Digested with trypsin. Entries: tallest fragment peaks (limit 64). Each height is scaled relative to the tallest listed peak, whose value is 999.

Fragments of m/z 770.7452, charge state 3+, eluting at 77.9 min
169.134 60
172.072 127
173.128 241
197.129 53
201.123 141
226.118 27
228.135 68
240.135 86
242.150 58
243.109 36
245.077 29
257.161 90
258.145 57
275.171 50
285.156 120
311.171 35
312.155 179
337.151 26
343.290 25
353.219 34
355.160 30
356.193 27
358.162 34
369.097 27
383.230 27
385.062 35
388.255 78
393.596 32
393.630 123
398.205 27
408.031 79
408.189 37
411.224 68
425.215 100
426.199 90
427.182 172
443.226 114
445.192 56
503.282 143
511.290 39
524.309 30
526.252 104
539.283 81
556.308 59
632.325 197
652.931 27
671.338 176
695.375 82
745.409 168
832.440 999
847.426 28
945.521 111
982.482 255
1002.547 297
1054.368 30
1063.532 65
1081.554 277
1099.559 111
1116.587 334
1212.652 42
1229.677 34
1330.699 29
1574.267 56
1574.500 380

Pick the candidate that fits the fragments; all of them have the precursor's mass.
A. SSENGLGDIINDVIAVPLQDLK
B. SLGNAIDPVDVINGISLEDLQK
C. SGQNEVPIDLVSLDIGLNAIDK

SLGNAIDPVDVINGISLEDLQK (B). For the b and y ions, the match counts are 1 for A, 17 for B and 0 for C.

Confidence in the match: 99%
Peak identities:
  275.171 y2 +QK
  388.255 y3 +L
  503.282 y4 +D
  632.325 y5 +E
  745.409 y6 +L
  832.440 y7 +S
  945.521 y8 +I
  1002.547 y9 +G
  1116.587 y10 +N
  1229.677 y11 +I
  201.123 b2 +SL
  258.145 b3 +G
  443.226 b5 +NA
  556.308 b6 +I
  671.338 b7 +D
  982.482 b10 +PVD
  1081.554 b11 +V
  257.161 y2-H2O
  1099.559 y10-NH3
  1212.652 y11-NH3
  240.135 b3-H2O
  355.160 b4-NH3
  425.215 b5-H2O
  426.199 b5-NH3
  539.283 b6-NH3
  1063.532 b11-H2O
  173.128 a2
  169.134 int(PV-CO)
  172.072 int(GN)
  197.129 int(PV)
  228.135 int(IN)
  242.150 int(LQ)
  243.109 int(GNA)
  245.077 int(ED)
  285.156 int(LGN)
  312.155 int(DPV)
  356.193 int(LGNA)
  358.162 int(LED)
  411.224 int(PVDV)
  427.182 int(DPVD)
  445.192 int(SLED)
  524.309 int(PVDVI)